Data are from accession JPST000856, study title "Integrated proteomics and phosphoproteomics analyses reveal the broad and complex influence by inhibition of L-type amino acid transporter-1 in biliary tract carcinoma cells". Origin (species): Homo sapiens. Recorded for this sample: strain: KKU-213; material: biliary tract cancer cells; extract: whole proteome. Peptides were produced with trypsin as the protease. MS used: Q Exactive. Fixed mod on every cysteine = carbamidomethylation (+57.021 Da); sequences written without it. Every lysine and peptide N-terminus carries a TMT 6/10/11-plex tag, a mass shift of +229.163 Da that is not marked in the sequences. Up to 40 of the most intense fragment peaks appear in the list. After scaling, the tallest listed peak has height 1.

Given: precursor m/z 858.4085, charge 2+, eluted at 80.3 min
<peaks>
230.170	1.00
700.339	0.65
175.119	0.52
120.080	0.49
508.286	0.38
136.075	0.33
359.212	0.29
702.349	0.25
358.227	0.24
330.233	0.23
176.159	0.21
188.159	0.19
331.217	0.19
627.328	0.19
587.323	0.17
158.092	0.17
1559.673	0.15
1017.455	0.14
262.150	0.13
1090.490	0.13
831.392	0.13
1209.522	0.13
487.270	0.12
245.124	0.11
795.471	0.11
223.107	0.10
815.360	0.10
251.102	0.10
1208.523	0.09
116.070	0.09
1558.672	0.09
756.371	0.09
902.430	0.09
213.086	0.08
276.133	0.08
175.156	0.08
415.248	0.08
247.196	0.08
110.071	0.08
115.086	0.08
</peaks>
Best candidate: EIDDEANSYFQR, very strong
Mods: only the fixed ones
Chemical formula: C71[13C]4H111N18[15N]O27
Bond coverage: 7 of 11
Protein: CCR4-NOT transcription complex subunit 1 (CNOT1, A5YKK6)
Position in protein: 843-854
Species: Homo sapiens
Marked peaks:
<peaks>
230.170	1.00 [cleaved tag]
700.339	0.65 [y5]
175.119	0.52 [y1]
120.080	0.49 [imm(F)]
508.286	0.38 [unassigned]
136.075	0.33 [imm(Y)]
359.212	0.29 [b1]
702.349	0.25 [b4]
358.227	0.24 [unassigned]
330.233	0.23 [unassigned]
176.159	0.21 [unassigned]
188.159	0.19 [unassigned]
331.217	0.19 [a1]
627.328	0.19 [unassigned]
587.323	0.17 [b3]
158.092	0.17 [y1-NH3]
1559.673	0.15 [unassigned]
1017.455	0.14 [unassigned]
262.150	0.13 [unassigned]
1090.490	0.13 [unassigned]
831.392	0.13 [b5]
1209.522	0.13 [unassigned]
487.270	0.12 [unassigned]
245.124	0.11 [unassigned]
795.471	0.11 [unassigned]
223.107	0.10 [int SY-CO]
815.360	0.10 [unassigned]
251.102	0.10 [int SY]
1208.523	0.09 [unassigned]
116.070	0.09 [unassigned]
1558.672	0.09 [unassigned]
756.371	0.09 [unassigned]
902.430	0.09 [b6]
213.086	0.08 [unassigned]
276.133	0.08 [int FQ]
175.156	0.08 [unassigned]
415.248	0.08 [unassigned]
247.196	0.08 [unassigned]
110.071	0.08 [unassigned]
115.086	0.08 [unassigned]
</peaks>